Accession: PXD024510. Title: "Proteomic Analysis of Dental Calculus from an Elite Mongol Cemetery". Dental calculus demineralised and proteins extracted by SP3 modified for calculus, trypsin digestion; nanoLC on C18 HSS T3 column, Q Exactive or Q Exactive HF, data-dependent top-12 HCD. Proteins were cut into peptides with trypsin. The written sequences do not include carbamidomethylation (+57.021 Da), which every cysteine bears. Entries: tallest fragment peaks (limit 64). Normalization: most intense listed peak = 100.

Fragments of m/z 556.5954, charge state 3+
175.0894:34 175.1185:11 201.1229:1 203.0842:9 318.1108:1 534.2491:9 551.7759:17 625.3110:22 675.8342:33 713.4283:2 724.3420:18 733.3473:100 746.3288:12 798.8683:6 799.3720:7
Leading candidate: AMDTFSLRPDETER [high, 99%]
Elemental formula: C69H110N20O26S
Error: +1.4 ppm
Matched intensity: 99%
Cleavages seen: 8 of 13
Observed mass: 1666.764 Da
Annotated peaks: a2 (175.0894), y1 (175.1185), internal SL (201.1229), b2 (203.0842), b3 (318.1108), y4 (534.2491), y9 2+ (551.7759), y10 2+ (625.3110), y11 2+ (675.8342), y12-H2O 2+ (724.3420), y12 2+ (733.3473), y6 (746.3288), y13 2+ (798.8683), y13 2+ isotope (799.3720)